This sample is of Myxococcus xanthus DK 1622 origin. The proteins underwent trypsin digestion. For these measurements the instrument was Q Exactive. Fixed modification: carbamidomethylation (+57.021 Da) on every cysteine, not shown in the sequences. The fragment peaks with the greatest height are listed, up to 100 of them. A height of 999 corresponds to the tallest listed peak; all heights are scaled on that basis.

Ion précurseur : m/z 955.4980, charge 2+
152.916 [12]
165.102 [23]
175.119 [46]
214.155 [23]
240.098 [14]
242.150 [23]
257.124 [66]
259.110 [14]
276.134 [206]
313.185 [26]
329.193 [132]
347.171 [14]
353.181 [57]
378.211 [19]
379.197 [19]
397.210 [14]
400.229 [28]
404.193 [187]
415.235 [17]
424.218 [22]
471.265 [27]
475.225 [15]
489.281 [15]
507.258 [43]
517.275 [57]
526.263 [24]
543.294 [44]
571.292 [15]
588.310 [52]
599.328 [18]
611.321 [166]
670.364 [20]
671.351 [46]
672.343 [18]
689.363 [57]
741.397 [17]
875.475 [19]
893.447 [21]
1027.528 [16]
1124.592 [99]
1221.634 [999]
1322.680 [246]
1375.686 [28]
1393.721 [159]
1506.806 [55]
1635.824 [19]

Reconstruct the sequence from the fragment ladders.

The precursor's neutral mass is 1908.981 Da, given m/z 955.4980 and charge 2+.

y series, read from the C-terminus, starting from water plus a proton (19.018):
y1 175.119: +156.101 = R
y3 329.193: +154.074 = a mass that would fit G + P
y4 400.229: +71.036 = A
y5 471.265: +71.036 = A
y6 599.328: +128.063 = Q
y7 670.364: +71.036 = A
y8 741.397: +71.033 = A
y? 1027.528: +286.131 = a gap, not read here
y? 1124.592: +97.064 = P
y? 1221.634: +97.042 = P
y? 1322.680: +101.046 = T
y? 1393.721: +71.041 = A
y? 1506.806: +113.085 = L/I
Subtract the last y ion from the whole peptide (MH+): 403.18 = a gap, not read here

Beginning at a proton (1.007), read the b ions from the N-terminus:
b2 276.134: +275.127 = a mass that would fit F + Q, or K + M(+15.99)
b3 404.193: +128.059 = Q
b4 517.275: +113.082 = L/I
b5 588.310: +71.035 = A
b6 689.363: +101.053 = T

That gives <gap 275.127>QLATPP<gap 286.131>AAQAA<gap 154.074>R; these steps do not settle the rest. Mass does not tell L from I, so L stands for either.

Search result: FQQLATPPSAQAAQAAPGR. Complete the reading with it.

275.127 = FQ (calculated 275.127)
286.131 = SAQ (calculated 286.128)
154.074 = PG (calculated 154.074)
Total: 1908.981 Da calculated, 1908.981 Da from the precursor.

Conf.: 0.99
Fragment annotation:
y1 175.119
int QL-CO 214.155
int QL 242.150
int QQ 257.124
b2-NH3 259.110
b2 276.134
int QLA 313.185
y3 329.193
int PPSA 353.181
y4 400.229
b3 404.193
y5 471.265
a4 489.281
b4 517.275
int PSAQAA 526.263
b5-NH3 571.292
b5 588.310
y6 599.328
y13++ 611.321
y7 670.364
b6-H2O 671.351
b6-NH3 672.343
b6 689.363
y8 741.397
y11 1027.528
y12 1124.592
y13 1221.634
y14 1322.680
y15 1393.721
y16 1506.806